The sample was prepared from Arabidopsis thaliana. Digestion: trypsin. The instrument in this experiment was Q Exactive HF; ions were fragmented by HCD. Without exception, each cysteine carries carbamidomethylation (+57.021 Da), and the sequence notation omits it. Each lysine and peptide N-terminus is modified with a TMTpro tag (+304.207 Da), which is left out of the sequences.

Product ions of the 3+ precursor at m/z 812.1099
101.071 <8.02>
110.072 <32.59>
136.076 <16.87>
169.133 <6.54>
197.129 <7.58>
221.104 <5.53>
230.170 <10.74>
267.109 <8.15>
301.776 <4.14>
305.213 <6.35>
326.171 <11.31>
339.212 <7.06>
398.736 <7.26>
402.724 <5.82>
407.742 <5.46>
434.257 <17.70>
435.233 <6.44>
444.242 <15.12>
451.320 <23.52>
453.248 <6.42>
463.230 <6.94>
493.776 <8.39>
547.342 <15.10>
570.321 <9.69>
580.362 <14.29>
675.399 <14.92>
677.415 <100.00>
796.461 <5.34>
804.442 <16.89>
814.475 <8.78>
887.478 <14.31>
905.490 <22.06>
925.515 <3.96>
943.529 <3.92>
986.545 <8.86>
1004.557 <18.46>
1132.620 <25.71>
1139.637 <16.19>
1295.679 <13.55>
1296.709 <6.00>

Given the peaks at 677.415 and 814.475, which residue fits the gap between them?
The step is 137.060; histidine (H) has residue mass 137.059 and matches it.

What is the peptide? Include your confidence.
ELQETVQYPVEHPEK
Certainty: high, 99%

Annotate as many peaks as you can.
{"101.071": "imm Q", "110.072": "imm H", "136.076": "imm Y", "169.133": "internal PV-28", "197.129": "internal PV", "267.109": "internal EH", "305.213": "tag ion", "326.171": "internal PVE", "339.212": "y3^2+", "398.736": "y4-18^2+", "407.742": "y4^2+", "434.257": "b1", "451.320": "y1", "463.230": "internal PVEH", "547.342": "b2", "570.321": "y7^2+", "580.362": "y2", "675.399": "b3", "677.415": "y3", "796.461": "y4-18", "804.442": "b4", "814.475": "y4", "887.478": "b5-18", "905.490": "b5", "986.545": "b6-18", "1004.557": "b6", "1132.620": "b7", "1139.637": "y7", "1295.679": "b8"}

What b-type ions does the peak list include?
b1, b2, b3, b4, b5, b6, b7 and b8.